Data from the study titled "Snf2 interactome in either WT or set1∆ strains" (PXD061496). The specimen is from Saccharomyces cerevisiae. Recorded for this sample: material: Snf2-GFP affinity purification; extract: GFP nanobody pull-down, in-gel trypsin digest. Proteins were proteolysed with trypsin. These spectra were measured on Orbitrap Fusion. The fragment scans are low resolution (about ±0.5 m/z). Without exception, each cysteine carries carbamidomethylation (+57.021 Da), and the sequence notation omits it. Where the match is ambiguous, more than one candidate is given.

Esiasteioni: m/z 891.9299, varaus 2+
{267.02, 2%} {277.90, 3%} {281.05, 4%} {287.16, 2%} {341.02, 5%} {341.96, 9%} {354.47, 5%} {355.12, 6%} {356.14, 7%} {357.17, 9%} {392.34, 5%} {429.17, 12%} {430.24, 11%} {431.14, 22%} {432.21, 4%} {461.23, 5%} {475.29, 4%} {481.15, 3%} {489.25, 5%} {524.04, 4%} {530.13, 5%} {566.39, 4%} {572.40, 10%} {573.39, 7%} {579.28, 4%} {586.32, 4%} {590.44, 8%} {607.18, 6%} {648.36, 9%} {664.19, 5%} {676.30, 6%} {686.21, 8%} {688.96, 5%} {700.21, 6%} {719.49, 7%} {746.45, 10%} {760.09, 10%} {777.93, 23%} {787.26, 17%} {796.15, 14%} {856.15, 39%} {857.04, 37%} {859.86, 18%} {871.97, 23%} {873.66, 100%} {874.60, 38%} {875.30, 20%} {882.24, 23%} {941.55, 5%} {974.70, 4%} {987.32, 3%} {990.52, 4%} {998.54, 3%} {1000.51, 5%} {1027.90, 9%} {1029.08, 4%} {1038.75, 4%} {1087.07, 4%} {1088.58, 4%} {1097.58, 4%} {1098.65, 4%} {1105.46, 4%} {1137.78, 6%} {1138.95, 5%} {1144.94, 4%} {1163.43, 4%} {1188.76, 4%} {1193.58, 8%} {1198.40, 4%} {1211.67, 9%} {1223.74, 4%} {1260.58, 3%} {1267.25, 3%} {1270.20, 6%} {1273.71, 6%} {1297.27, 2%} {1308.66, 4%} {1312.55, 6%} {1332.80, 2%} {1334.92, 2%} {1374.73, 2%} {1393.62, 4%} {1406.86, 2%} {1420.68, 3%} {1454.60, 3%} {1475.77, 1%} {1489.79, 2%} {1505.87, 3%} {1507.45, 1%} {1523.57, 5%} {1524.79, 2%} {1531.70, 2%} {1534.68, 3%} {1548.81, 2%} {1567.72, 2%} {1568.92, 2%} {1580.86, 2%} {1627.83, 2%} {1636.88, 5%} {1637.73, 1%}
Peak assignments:
| m/z | ion |
|---|---|
| 475.29 | y4 |
| 572.40 | y5 +P |
| 686.21 | y6 +N |
| 787.26 | y7 +T |
| 1193.58 | y10 +EYN |
| 461.23 | b4 |
| 590.44 | b5 +E |
| 719.49 | b6 +E |
| 882.24 | b7 +Y |
| 1097.58 | b9 +NT |
| 1211.67 | b10 +N |
| 1308.66 | b11 +P |
| 1523.57 | b13 +SQ |
| 1636.88 | b14 +L |
| 1637.73 | b14 iso1 |
Putative peptide: DVVFEEYNTNPSQLK
Est. probability: 0.90
Other candidates: -
Mods: none
Chemical formula: C79H119N19O28
Matched intensity: 15%
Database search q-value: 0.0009
Protein match: Serine/threonine-protein kinase PSK1 (PSK1, P31374)
Location: 876-890
Species: Saccharomyces cerevisiae